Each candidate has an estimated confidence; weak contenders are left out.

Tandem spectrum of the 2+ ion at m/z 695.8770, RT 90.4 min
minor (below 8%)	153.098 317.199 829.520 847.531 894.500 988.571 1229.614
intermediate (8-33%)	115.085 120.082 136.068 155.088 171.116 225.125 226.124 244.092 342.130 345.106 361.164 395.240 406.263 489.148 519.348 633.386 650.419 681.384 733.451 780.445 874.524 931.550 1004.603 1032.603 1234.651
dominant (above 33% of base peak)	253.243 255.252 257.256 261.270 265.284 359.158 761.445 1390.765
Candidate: [TMTpro]-TLNQLGTPQD 0.99
Formula: C53[13C]7H100N14[15N]2O21
Bonds covered: 7 of 9
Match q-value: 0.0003
Measured neutral mass: 1389.739 Da
Termini: one end was not made by the enzyme
Stretches of unproven order: P8-D10
Interpreted peaks: y2-H2O at 244.092, y3-NH3 at 342.130, y3 at 359.158, b1 at 406.263, b2 at 519.348, b3 at 633.386, a4 at 733.451, b4 at 761.445, b5 at 874.524, b6 at 931.550, a7 at 1004.603, b7 at 1032.603

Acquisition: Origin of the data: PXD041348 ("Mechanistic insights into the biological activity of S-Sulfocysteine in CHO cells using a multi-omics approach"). The sample comes from Cricetulus griseus. Conditions of this sample: run type: fraction series; strain: CHO-K1 GS; material: cells; extract: tryptic peptides, high pH reversed-phase fraction; fraction: fraction 2. Digestion of the proteins employed trypsin. Spectra from timsTOF Pro.